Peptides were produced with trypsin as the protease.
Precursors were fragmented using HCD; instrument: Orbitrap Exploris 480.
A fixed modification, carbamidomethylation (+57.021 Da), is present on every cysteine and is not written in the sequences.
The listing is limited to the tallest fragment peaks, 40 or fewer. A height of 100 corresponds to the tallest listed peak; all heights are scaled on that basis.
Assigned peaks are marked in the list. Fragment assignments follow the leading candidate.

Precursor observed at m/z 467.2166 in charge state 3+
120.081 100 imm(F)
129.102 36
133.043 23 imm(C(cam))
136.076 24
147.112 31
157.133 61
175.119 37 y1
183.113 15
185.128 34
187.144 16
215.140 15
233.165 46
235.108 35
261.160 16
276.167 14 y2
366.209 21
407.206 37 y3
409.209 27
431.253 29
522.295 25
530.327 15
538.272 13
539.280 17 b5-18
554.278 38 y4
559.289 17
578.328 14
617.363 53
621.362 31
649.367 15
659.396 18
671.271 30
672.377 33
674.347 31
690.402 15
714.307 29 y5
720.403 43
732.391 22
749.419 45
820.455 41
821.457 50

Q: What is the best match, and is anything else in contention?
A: EKDAIECFMTR, 99%

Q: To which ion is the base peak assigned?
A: Assignment for m/z 120.081: imm(F), i.e. the immonium ion of phenylalanine.

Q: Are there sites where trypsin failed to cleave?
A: Yes, 1: after K2.